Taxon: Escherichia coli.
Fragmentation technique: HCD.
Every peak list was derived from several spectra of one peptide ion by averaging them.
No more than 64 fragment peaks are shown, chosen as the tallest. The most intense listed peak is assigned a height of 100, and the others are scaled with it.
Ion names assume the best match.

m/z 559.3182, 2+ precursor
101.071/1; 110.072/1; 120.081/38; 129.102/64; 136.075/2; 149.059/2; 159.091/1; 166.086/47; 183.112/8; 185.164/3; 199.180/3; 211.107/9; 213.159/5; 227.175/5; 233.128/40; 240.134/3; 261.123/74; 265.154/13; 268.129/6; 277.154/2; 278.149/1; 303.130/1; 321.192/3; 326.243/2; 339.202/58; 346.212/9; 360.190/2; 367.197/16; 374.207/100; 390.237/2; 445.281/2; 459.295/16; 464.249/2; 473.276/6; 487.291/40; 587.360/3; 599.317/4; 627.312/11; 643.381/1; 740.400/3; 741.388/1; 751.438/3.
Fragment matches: 120.081 F immonium, 136.075 Y immonium, 166.086 y_1, 183.112 a_2, 211.107 b_2, 240.134 a_3, 265.154 y_2, 268.129 b_3, 326.243 IIV internal, 339.202 a_4, 360.190 VPY internal, 367.197 b_4, 374.207 PYI internal, 390.237 YII internal, 464.249 b_5, 473.276 VPYI internal, 487.291 PYII internal, 599.317 a_6, 627.312 b_6, 740.400 b_7, 751.438 y_6
Match: Q[Gln->pyro-Glu]VGVPYIIVF (99%)
Elemental formula: C57H84N10O13
Calculated mass: 1116.6219 Da
Intensity explained: 61%
Residues whose order the peaks leave open: Q1-V2